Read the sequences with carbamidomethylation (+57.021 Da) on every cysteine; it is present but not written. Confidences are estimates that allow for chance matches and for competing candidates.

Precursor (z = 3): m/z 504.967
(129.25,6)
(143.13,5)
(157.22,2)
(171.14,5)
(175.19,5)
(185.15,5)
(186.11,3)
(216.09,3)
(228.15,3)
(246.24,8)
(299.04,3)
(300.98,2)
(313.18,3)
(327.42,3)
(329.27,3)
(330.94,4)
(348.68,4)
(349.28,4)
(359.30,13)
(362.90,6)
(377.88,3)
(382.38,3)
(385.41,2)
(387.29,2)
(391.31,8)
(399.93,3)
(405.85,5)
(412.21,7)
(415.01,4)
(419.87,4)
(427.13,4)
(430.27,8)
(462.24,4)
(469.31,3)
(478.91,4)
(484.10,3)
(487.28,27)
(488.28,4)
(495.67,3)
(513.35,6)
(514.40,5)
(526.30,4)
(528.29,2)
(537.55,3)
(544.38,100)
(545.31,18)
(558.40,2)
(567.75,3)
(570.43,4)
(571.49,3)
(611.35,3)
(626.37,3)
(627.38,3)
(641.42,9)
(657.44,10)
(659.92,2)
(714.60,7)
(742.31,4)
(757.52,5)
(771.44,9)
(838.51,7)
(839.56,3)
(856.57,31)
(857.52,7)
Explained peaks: y1 = 175.19, y2-18 = 228.15, y2 = 246.24, b3 = 313.18, y3 = 359.30, y4 = 430.27, y5-18 = 469.31, y5 = 487.28, y5 iso1 = 488.28, b5 = 513.35, y6-18 = 526.30, y6 = 544.38, y6 iso1 = 545.31, b6 = 570.43, b7 = 641.42, y7 = 657.44, y9 = 771.44, b10 = 856.57, b10 iso1 = 857.52
Hits:
#1 KALVTGATGGLGGAIAR	0.99
Modifications: none
Formula: C65H117N21O20
Theoretical neutral mass: 1511.8784 Da
Cleavages seen: 12 of 16
Stretches of unproven order: K1-L3, V4-T5

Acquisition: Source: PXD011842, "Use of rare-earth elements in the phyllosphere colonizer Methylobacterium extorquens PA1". The sample was taken from Methylorubrum extorquens PA1. Recorded for this sample: strain: PA1; material: bacterial cells. Digestion enzyme: trypsin. The measurements used Orbitrap Fusion as the mass spectrometer and HCD for fragmentation. Fragment tolerance: 0.5 m/z.